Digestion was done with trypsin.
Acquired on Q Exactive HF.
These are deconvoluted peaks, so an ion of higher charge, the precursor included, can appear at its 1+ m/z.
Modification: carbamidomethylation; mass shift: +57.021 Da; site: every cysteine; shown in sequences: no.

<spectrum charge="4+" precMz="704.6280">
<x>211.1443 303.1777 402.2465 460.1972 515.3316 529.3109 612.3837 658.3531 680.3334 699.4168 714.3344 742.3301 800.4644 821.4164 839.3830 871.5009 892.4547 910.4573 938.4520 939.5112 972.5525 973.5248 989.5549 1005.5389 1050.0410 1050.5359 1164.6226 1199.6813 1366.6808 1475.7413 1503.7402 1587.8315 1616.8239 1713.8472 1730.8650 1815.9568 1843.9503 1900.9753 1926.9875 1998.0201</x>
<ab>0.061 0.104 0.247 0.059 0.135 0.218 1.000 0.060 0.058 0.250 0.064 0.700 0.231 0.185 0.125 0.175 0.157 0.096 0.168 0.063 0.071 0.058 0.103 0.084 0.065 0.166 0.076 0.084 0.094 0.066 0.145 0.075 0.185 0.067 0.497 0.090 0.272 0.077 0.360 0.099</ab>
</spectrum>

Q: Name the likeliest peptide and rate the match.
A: {"DGMRPGQPVLISDHLNLTATSPIVGAR": "very strong, 99%"}

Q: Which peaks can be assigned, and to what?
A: 211.14 = internal PI, 303.18 = y3+, 402.25 = y4+, 460.20 = b4+, 515.33 = y5+, 612.38 = y6+, 699.42 = y7+, 714.33 = a7+, 742.33 = b7+, 800.46 = y8+, 839.38 = b8+, 871.50 = y9+, 910.46 = a9+, 938.45 = b9+, 972.55 = y10+, 1050.04 = b20-H2O++, 1050.54 = b20-NH3++, 1164.62 = b11+, 1199.68 = y12+, 1366.68 = b13+, 1475.74 = a14+, 1503.74 = b14+, 1616.82 = b15+, 1713.85 = b16-NH3+, 1730.87 = b16+, 1815.96 = a17+, 1843.95 = b17+, 1926.99 = b18-H2O+, 1998.02 = b19-H2O+